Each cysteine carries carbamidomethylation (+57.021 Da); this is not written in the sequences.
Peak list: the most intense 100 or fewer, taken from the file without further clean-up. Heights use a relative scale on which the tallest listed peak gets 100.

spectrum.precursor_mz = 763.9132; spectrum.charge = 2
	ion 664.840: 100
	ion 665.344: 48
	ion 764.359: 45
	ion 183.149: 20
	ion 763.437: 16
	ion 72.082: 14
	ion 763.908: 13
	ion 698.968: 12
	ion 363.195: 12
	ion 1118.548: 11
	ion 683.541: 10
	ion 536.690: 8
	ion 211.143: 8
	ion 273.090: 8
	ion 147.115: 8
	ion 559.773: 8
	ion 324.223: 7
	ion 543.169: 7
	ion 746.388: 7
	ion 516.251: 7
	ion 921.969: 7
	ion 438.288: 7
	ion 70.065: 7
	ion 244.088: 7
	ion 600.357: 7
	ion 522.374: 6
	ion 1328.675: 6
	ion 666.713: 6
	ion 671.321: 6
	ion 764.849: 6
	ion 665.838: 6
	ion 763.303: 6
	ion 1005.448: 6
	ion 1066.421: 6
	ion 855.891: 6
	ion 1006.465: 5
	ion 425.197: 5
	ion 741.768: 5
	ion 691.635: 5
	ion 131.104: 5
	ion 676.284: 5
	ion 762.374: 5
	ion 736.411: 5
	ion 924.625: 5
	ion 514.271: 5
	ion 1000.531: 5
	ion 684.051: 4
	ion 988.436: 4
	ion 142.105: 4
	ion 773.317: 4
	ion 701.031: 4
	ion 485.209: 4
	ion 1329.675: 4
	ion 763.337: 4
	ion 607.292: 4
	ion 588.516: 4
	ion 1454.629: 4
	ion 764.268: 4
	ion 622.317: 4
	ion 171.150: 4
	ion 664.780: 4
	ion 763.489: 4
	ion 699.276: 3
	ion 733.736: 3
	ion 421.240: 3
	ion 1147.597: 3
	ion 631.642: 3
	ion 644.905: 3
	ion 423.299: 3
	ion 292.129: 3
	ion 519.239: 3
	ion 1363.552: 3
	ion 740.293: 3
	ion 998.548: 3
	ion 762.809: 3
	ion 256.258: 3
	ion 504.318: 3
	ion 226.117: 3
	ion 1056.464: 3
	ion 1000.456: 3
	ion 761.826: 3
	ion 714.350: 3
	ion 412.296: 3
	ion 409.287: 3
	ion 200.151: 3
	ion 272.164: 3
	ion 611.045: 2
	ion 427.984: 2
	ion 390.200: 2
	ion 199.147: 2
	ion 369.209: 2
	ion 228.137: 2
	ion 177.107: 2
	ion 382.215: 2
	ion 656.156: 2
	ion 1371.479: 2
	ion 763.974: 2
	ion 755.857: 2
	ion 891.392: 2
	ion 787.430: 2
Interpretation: VVPILNENDAVSTR
Chance of being right: 90%
Mods: none
Precursor error: +1.2 ppm
Intensity explained: 37%
Fragment ions:
m/z 70.065: imm(P)
m/z 72.082: imm(V)
m/z 171.150: a2+
m/z 199.147: b2+
m/z 363.195: y3+
m/z 409.287: b4+
m/z 522.374: b5+
m/z 559.773: y10++
m/z 664.840: y12++
m/z 665.344: y12++ 13C
m/z 763.908: precursor++
m/z 988.436: y9-NH3+
m/z 1005.448: y9+
m/z 1118.548: y10+
m/z 1147.597: b11-NH3+
m/z 1328.675: y12+
m/z 1329.675: y12+ 13C

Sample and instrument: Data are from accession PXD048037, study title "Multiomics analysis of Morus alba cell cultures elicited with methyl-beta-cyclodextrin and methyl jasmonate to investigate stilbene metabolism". The specimen is from Morus alba. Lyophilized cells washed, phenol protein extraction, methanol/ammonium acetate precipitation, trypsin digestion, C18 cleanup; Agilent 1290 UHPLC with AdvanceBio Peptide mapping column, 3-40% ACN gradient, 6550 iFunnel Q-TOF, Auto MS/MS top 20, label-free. Sample conditions: material: suspension culture cells; extract: total protein, phenol extraction, tryptic digest; time: 48 h. The proteins were cleaved with trypsin. Instrument and fragmentation method: 6550 iFunnel Q-TOF LC/MS, CID.